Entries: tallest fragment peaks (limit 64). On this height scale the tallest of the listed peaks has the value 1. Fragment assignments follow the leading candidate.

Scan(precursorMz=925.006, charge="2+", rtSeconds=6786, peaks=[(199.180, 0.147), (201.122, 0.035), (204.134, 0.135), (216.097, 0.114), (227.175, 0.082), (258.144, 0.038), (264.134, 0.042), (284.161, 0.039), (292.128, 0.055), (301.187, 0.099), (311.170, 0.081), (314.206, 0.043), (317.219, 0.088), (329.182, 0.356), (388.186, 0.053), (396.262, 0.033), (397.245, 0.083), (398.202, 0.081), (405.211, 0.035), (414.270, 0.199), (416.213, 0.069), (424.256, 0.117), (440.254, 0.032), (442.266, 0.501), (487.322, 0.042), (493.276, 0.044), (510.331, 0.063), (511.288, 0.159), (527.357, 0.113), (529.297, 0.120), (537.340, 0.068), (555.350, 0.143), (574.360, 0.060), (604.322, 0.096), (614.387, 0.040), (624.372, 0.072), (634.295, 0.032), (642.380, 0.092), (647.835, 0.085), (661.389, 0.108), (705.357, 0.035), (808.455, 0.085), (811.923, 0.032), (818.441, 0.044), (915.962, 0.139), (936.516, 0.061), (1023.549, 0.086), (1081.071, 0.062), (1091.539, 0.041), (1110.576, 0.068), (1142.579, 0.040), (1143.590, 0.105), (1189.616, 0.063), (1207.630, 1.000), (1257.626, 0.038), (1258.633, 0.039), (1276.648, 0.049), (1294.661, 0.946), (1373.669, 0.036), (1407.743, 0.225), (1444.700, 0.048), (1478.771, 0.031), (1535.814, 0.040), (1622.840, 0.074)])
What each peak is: [(204.134, "y2"), (317.219, "y3"), (487.322, "y5"), (574.360, "y6"), (661.389, "y7"), (808.455, "y8"), (936.516, "y9"), (1023.549, "y10"), (1110.576, "y11"), (1207.630, "y12"), (604.322, "y12^2+"), (1294.661, "y13"), (647.835, "y13^2+"), (1407.743, "y14"), (1478.771, "y15"), (1535.814, "y16"), (1622.840, "y17"), (811.923, "y17^2+"), (227.175, "b2"), (314.206, "b3"), (442.266, "b5"), (555.350, "b6"), (642.380, "b7"), (1189.616, "y12-H2O"), (1276.648, "y13-H2O"), (424.256, "b5-H2O"), (537.340, "b6-H2O"), (624.372, "b7-H2O"), (1258.633, "b13-NH3"), (199.180, "a2"), (414.270, "a5"), (527.357, "a6"), (614.387, "a7"), (201.122, "int(LS)"), (216.097, "int(SQ)"), (258.144, "int(LSG)"), (329.182, "int(LSGA)")]
Candidates:
1) LLSGAISPSSQFSSGLLGK [0.99]
Formula: C82H137N21O27 | Theoretical neutral mass: 1847.9993 Da | Cleavages seen: 15 of 18 | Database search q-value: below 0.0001 | Protein match: Glucan-binding protein (ABID13_004931, A0ABV2G4R7) | Residues: 191-209 | Precursor neutral mass: 1847.997 Da | Residues whose order the peaks leave open: G15-L16, G18-K19

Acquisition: Sample details: material: cell lysate; treatment: vehicle (DMSO); time: 4 h. Digestion of the proteins employed trypsin. Run on Orbitrap Fusion.